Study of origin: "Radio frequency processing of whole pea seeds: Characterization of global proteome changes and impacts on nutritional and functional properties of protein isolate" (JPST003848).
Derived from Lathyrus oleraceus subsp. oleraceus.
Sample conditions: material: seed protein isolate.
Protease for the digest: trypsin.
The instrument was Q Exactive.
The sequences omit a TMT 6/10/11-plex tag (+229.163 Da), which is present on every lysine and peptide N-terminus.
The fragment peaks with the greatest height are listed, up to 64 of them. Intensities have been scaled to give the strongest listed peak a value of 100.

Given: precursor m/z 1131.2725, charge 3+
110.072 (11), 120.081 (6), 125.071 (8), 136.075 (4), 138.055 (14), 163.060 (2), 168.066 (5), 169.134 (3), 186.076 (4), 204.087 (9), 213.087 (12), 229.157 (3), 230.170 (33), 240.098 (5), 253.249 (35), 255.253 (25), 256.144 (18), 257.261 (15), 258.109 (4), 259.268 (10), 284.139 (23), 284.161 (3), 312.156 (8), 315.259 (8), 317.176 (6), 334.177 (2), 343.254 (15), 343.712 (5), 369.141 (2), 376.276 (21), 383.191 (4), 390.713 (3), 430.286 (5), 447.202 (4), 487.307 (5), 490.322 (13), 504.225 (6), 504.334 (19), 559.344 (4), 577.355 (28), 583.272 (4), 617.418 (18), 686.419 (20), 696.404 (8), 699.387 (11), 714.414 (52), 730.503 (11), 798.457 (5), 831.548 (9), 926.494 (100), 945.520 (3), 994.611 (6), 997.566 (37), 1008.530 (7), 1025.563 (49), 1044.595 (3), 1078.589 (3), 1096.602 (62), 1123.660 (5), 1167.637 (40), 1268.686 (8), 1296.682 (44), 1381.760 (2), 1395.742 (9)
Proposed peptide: IFSHPDVAAEVPWYGIEQEYTLLQK (confidence 99%)
PTMs: only the fixed ones
Monoisotopic mass: 3390.7906 Da
Error: +1.5 ppm
Share of listed intensity explained: 80%
Ions assigned: 110.072 -> immonium H, 120.081 -> immonium F, 136.075 -> immonium Y, 213.087 -> internal PD, 230.170 -> whole tag, 240.098 -> internal EQ-H2O, 256.144 -> internal PW-CO, 258.109 -> internal EQ, 284.139 -> internal PW, 312.156 -> internal PDV, 315.259 -> a1, 334.177 -> internal YGI, 343.254 -> b1, 376.276 -> y1, 383.191 -> internal PDVA, 447.202 -> internal PWY, 487.307 -> y2-NH3, 490.322 -> b2, 504.225 -> internal PWYG, 504.334 -> y2, 559.344 -> b3-H2O, 577.355 -> b3, 583.272 -> internal PDVAAE, 617.418 -> y3, 686.419 -> a4, 696.404 -> b4-H2O, 714.414 -> b4, 730.503 -> y4, 831.548 -> y5, 926.494 -> b6, 994.611 -> y6, 997.566 -> a7, 1025.563 -> b7, 1078.589 -> b8-H2O, 1096.602 -> b8, 1123.660 -> y7, 1167.637 -> b9, 1268.686 -> a10, 1296.682 -> b10, 1395.742 -> b11